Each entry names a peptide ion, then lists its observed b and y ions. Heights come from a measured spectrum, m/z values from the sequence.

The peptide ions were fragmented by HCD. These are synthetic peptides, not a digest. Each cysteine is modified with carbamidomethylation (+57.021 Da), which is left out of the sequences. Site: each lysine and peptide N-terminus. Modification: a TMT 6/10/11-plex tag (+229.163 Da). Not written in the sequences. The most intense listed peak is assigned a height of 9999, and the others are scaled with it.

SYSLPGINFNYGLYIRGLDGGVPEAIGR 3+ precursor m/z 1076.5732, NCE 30
m/z=175.119, I=700 = y1+
m/z=232.140, I=200 = y2+
m/z=317.202, I=900 = b1+
m/z=416.262, I=1100 = y4+
m/z=480.266, I=700 = b2+
m/z=567.298, I=1800 = b3+
m/z=642.357, I=800 = y6+
m/z=648.855, I=200 = y13++
m/z=680.382, I=4799 = b4+
m/z=786.928, I=200 = y15++
m/z=834.456, I=300 = b6+
m/z=855.468, I=7997 = y9+
m/z=947.540, I=800 = b7+
m/z=953.513, I=300 = y18++
m/z=970.495, I=400 = y10+
m/z=1010.534, I=400 = y19++
m/z=1044.559, I=1899 = b16++
m/z=1061.583, I=900 = b8+
m/z=1084.068, I=400 = y20++
m/z=1129.612, I=300 = b18++
m/z=1140.601, I=1000 = y12+
m/z=1141.090, I=900 = y21++
m/z=1187.126, I=9999 = b19++
m/z=1197.632, I=200 = y22++
m/z=1226.143, I=600 = y23++
m/z=1244.147, I=400 = b21++
m/z=1274.669, I=8998 = y24++
m/z=1293.681, I=1600 = b22++
m/z=1322.694, I=300 = b10+
m/z=1331.211, I=800 = y25++
m/z=1374.727, I=1500 = y26++
m/z=1406.729, I=1200 = b24++
m/z=1442.248, I=300 = b25++
m/z=1456.259, I=700 = y27++
m/z=1527.300, I=600 = b27++

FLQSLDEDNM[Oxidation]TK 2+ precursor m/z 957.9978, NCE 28
m/z=376.276, I=4570 = y1+
m/z=377.239, I=6284 = b1+
m/z=477.323, I=2285 = y2+
m/z=490.323, I=6855 = b2+
m/z=618.381, I=6572 = b3+
m/z=624.359, I=571 = y3+
m/z=705.413, I=3142 = b4+
m/z=738.402, I=6572 = y4+
m/z=769.882, I=286 = y11++
m/z=818.497, I=2285 = b5+
m/z=853.429, I=1428 = y5+
m/z=933.524, I=9999 = b6+
m/z=982.471, I=4855 = y6+
m/z=1062.567, I=1714 = b7+
m/z=1097.498, I=1714 = y7+
m/z=1177.594, I=7143 = b8+
m/z=1210.582, I=1428 = y8+
m/z=1291.637, I=571 = b9+
m/z=1297.614, I=2285 = y9+
m/z=1425.673, I=1142 = y10+
m/z=1438.672, I=571 = b10+
m/z=1538.757, I=1428 = y11+
m/z=1539.720, I=857 = b11+

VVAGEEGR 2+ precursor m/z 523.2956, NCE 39
m/z=175.119, I=7099 = y1+
m/z=232.140, I=9999 = y2+
m/z=329.239, I=7001 = b1+
m/z=361.183, I=4799 = y3+
m/z=428.307, I=4099 = b2+
m/z=499.344, I=3300 = b3+
m/z=547.247, I=1000 = y5+
m/z=556.366, I=2400 = b4+
m/z=618.284, I=2900 = y6+
m/z=685.408, I=8500 = b5+
m/z=717.353, I=7001 = y7+
m/z=814.451, I=4799 = b6+

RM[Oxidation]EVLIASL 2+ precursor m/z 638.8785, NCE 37
m/z=132.102, I=3000 = y1+
m/z=219.134, I=8700 = y2+
m/z=290.171, I=1000 = y3+
m/z=381.212, I=3798 = b4++
m/z=386.271, I=700 = b1+
m/z=403.255, I=200 = y4+
m/z=437.755, I=9999 = b5++
m/z=494.297, I=7797 = b6++
m/z=529.815, I=4499 = b7++
m/z=573.331, I=1500 = b8++
m/z=662.349, I=600 = b3+
m/z=761.418, I=1000 = b4+
m/z=874.502, I=2900 = b5+
m/z=987.586, I=900 = b6+
m/z=1058.623, I=1000 = b7+

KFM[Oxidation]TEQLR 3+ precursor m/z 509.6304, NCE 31
m/z=175.119, I=9999 = y1+
m/z=294.218, I=3332 = b1++
m/z=367.752, I=2221 = b2++
m/z=416.262, I=3332 = y3+
m/z=441.270, I=2221 = b3++
m/z=491.793, I=1111 = b4++
m/z=545.304, I=3332 = y4+
m/z=556.315, I=4443 = b5++
m/z=620.344, I=8886 = b6++
m/z=646.352, I=2221 = y5+
m/z=676.886, I=5556 = b7++

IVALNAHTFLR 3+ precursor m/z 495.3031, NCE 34
m/z=175.119, I=2300 = y1+
m/z=288.203, I=500 = y2+
m/z=337.193, I=3701 = y5++
m/z=343.254, I=1700 = b1+
m/z=372.711, I=1000 = y6++
m/z=429.733, I=800 = y7++
m/z=435.271, I=2700 = y3+
m/z=442.323, I=3401 = b2+
m/z=474.795, I=900 = b7++
m/z=486.275, I=200 = y8++
m/z=513.360, I=9999 = b3+
m/z=521.793, I=200 = y9++
m/z=525.319, I=1000 = b8++
m/z=536.319, I=9799 = y4+
m/z=571.327, I=300 = y10++
m/z=598.853, I=200 = b9++
m/z=626.444, I=5097 = b4+
m/z=673.378, I=4199 = y5+
m/z=740.487, I=4699 = b5+
m/z=744.415, I=1800 = y6+
m/z=811.524, I=2800 = b6+
m/z=858.458, I=1400 = y7+
m/z=971.542, I=200 = y8+
m/z=1042.579, I=200 = y9+

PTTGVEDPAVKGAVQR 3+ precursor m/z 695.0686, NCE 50
m/z=175.119, I=9999 = y1+
m/z=303.178, I=1800 = y2+
m/z=327.223, I=400 = b1+
m/z=402.246, I=900 = y3+
m/z=428.271, I=4199 = b2+
m/z=444.285, I=500 = y6++
m/z=473.283, I=900 = y4+
m/z=493.819, I=200 = y7++
m/z=529.318, I=3401 = b3+
m/z=530.305, I=3401 = y5+
m/z=577.864, I=2099 = y9++
m/z=586.340, I=8998 = b4+
m/z=685.408, I=3501 = b5+
m/z=814.451, I=1999 = b6+
m/z=887.562, I=900 = y6+
m/z=929.478, I=5400 = b7+
m/z=986.631, I=600 = y7+
m/z=1026.531, I=400 = b8+
m/z=1057.668, I=400 = y8+
m/z=1097.568, I=500 = b9+
m/z=1154.721, I=4099 = y9+
m/z=1398.790, I=200 = y11+

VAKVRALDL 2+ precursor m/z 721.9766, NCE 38
m/z=329.239, I=1200 = b1+
m/z=400.276, I=300 = b2+
m/z=428.805, I=200 = b4++
m/z=506.855, I=1200 = b5++
m/z=542.374, I=400 = b6++
m/z=557.861, I=200 = y8++
m/z=587.351, I=200 = y5+
m/z=598.916, I=800 = b7++
m/z=656.429, I=9999 = b8++
m/z=686.420, I=200 = y6+
m/z=757.534, I=200 = b3+
m/z=856.602, I=100 = b4+
m/z=1043.677, I=200 = y7+
m/z=1114.715, I=700 = y8+

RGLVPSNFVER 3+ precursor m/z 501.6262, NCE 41
m/z=175.119, I=9999 = y1+
m/z=193.639, I=1500 = b1++
m/z=202.119, I=200 = y3++
m/z=222.150, I=4899 = b2++
m/z=278.692, I=3601 = b3++
m/z=304.162, I=1600 = y2+
m/z=328.226, I=2500 = b4++
m/z=376.190, I=200 = y6++
m/z=376.753, I=1300 = b5++
m/z=386.271, I=900 = b1+
m/z=403.230, I=2199 = y3+
m/z=420.269, I=1999 = b6++
m/z=424.717, I=500 = y7++
m/z=443.293, I=1200 = b2+
m/z=477.290, I=8197 = b7++
m/z=550.298, I=2900 = y4+
m/z=550.824, I=1700 = b8++
m/z=556.377, I=3899 = b3+
m/z=600.359, I=200 = b9++
m/z=655.445, I=2800 = b4+
m/z=664.341, I=3701 = y5+
m/z=664.880, I=300 = b10++
m/z=751.373, I=7997 = y6+
m/z=839.530, I=700 = b6+
m/z=848.426, I=8500 = y7+
m/z=947.495, I=500 = y8+
m/z=953.573, I=2700 = b7+
m/z=1060.579, I=200 = y9+
m/z=1100.641, I=300 = b8+
m/z=1117.600, I=500 = y10+

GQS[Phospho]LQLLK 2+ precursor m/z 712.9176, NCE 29
m/z=287.192, I=2400 = b1+
m/z=376.276, I=9999 = y1+
m/z=415.250, I=3501 = b2+
m/z=489.360, I=4799 = y2+
m/z=582.249, I=600 = b3+
m/z=602.444, I=4499 = y3+
m/z=730.502, I=4199 = y4+
m/z=823.391, I=1700 = b5+
m/z=843.586, I=5800 = y5+
m/z=936.475, I=1400 = b6+
m/z=1010.585, I=600 = y6+
m/z=1049.559, I=2400 = b7+

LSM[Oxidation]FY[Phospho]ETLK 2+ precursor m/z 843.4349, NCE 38
m/z=343.254, I=8100 = b1+
m/z=376.276, I=9999 = y1+
m/z=430.286, I=5297 = b2+
m/z=489.360, I=3701 = y2+
m/z=577.322, I=1000 = b3+
m/z=590.407, I=3501 = y3+
m/z=719.450, I=2099 = y4+
m/z=724.390, I=500 = b4+
m/z=962.480, I=1200 = y5+
m/z=967.420, I=200 = b5+
m/z=1096.462, I=400 = b6+
m/z=1109.548, I=1899 = y6+
m/z=1310.594, I=300 = b8+
m/z=1343.616, I=300 = y8+

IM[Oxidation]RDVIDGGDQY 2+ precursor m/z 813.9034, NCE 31
m/z=182.081, I=377 = y1+
m/z=310.140, I=566 = y2+
m/z=343.254, I=755 = b1+
m/z=487.289, I=566 = b6++
m/z=490.290, I=189 = b2+
m/z=539.210, I=566 = y5+
m/z=544.802, I=9999 = b7++
m/z=573.313, I=377 = b8++
m/z=601.824, I=377 = b9++
m/z=654.237, I=377 = y6+
m/z=659.337, I=9623 = b10++
m/z=723.366, I=3020 = b11++
m/z=761.418, I=755 = b4+
m/z=767.321, I=377 = y7+
m/z=860.486, I=377 = b5+
m/z=866.389, I=566 = y8+
m/z=973.570, I=566 = b6+
m/z=1088.597, I=944 = b7+
m/z=1137.517, I=377 = y10+
m/z=1202.640, I=377 = b9+
m/z=1284.552, I=377 = y11+
m/z=1317.667, I=755 = b10+
m/z=1445.726, I=189 = b11+

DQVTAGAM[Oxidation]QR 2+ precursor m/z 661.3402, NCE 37
m/z=175.119, I=7143 = y1+
m/z=303.178, I=2856 = y2+
m/z=345.197, I=9999 = b1+
m/z=473.256, I=7143 = b2+
m/z=572.324, I=4284 = b3+
m/z=673.372, I=4284 = b4+
m/z=744.409, I=2856 = b5+
m/z=801.430, I=5712 = b6+
m/z=872.468, I=7143 = b7+

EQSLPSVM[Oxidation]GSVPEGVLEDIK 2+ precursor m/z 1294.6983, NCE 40
m/z=359.213, I=3601 = b1+
m/z=376.276, I=5297 = y1+
m/z=487.271, I=4099 = b2+
m/z=489.360, I=7997 = y2+
m/z=574.303, I=9999 = b3+
m/z=604.387, I=2500 = y3+
m/z=687.387, I=8197 = b4+
m/z=733.429, I=1500 = y4+
m/z=784.440, I=700 = b5+
m/z=846.513, I=1500 = y5+
m/z=871.472, I=1700 = b6+
m/z=945.582, I=500 = y6+
m/z=970.541, I=1500 = b7+
m/z=1002.603, I=1300 = y7+
m/z=1117.576, I=300 = b8+
m/z=1131.646, I=300 = y8+
m/z=1228.699, I=6098 = y9+
m/z=1261.630, I=400 = b10+
m/z=1327.767, I=600 = y10+
m/z=1471.821, I=700 = y12+